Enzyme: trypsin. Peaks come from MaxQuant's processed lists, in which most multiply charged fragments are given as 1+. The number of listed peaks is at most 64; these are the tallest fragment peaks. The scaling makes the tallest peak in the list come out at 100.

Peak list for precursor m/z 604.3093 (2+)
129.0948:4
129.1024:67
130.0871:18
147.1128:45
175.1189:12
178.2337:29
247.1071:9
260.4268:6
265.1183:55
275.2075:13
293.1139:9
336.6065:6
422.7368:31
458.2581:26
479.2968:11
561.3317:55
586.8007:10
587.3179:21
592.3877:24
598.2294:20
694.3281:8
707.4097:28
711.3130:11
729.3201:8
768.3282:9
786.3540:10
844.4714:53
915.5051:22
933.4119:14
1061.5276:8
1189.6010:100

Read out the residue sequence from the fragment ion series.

Given a precursor m/z of 604.3093 and a charge of 2+, the neutral mass equals 1206.604 Da.

Reading from the C-terminal end, the y series starts at water plus a proton (19.018):
y1 147.1128: +128.0950 = K
y2 275.2075: +128.0947 = K
y4 479.2968: +204.0893 = possibly F + G (order not shown)
y5 592.3877: +113.0909 = L/I
y6 707.4097: +115.0220 = D
y7 844.4714: +137.0617 = H
y8 915.5051: +71.0337 = A
What is left from the last y ion to MH+: 292.11 = possibly E + Y (order not shown)

b series (read from the N-terminus; start 1.007, a proton):
b2 293.1139: +292.1066 = possibly E + Y (order not shown)
b? 729.3201: +436.2062 = a stretch that the mass alone does not identify
b? 786.3540: +57.0339 = G
b? 933.4119: +147.0579 = F
Final b -> MH+ less water: 256.19 = perhaps K + K

What the steps support is <gap 292.1066>AHDLGFKK; they leave the rest open. Any L could be I.

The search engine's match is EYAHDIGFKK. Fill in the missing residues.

EY weighs 292.106, for the gap of 292.1066.
The whole peptide comes to 1206.603 Da, against 1206.604 measured.

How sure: very strong, 99%
Identified fragments:
y1	147.1128
y2	275.2075
y4	479.2968
y5	592.3877
y6	707.4097
y7	844.4714
y7^2	422.7368
y8	915.5051
y8^2	458.2581
b2	293.1139
b6	729.3201
b7	786.3540
b8	933.4119
y1-H2O	129.1024
y1-NH3	130.0871
y9-NH3	1061.5276
b5-H2O	598.2294
b6-H2O	711.3130
b7-H2O	768.3282
a2	265.1183